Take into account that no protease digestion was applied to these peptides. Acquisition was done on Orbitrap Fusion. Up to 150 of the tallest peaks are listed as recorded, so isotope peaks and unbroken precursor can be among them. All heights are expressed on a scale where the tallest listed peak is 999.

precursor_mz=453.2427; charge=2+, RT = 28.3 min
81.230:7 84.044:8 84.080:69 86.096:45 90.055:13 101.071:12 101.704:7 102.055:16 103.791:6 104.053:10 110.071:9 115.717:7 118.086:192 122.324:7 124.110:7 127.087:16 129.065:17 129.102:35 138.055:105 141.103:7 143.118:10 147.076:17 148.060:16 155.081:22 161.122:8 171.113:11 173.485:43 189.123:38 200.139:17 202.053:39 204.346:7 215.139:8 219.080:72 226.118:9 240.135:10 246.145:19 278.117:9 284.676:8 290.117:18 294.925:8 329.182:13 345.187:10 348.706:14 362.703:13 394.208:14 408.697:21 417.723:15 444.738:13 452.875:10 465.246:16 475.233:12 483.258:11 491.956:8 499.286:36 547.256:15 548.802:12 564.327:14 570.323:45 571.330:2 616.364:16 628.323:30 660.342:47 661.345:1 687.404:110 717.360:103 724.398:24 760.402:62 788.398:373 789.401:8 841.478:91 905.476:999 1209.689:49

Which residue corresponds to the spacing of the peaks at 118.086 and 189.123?
Delta = 71.037; match: alanine (A) (residue mass 71.037).

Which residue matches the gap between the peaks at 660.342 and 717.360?
The gap comes to 57.018. The residue that fits is glycine (G), residue mass 57.021.

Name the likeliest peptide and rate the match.
#1 AM[Oxidation]AKEIGAV, probability 0.99

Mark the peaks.
84.044 is imm(E-H2O), 84.080 is imm(K-NH3), 86.096 is imm(L/I), 102.055 is imm(E), 104.053 is imm(M), 118.086 is y1, 155.081 is b2-CH4SO, 171.113 is y2-H2O, 189.123 is y2, 219.080 is b2, 226.118 is b3-CH4SO, 246.145 is y3, 290.117 is b3, 329.182 is internal-AKE, 417.723 is y8++, 483.258 is b5-CH4SO, 547.256 is b5, 616.364 is y6, 660.342 is b6, 661.345 is b6 isotope, 687.404 is y7, 717.360 is b7, 724.398 is b8-CH4SO, 760.402 is a8, 788.398 is b8, 789.401 is b8 isotope, 905.476 is prec

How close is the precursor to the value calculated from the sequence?
From the calculated m/z, 453.2417, an error of +2.3 ppm follows.

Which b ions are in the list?
b2, b3, b5, b6, b7 and b8.

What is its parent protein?
Ras-related C3 botulinum toxin substrate 1 (RAC1, P63000), residues 144 to 152.

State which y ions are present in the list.
y1, y2, y3, y6, y7 and y8.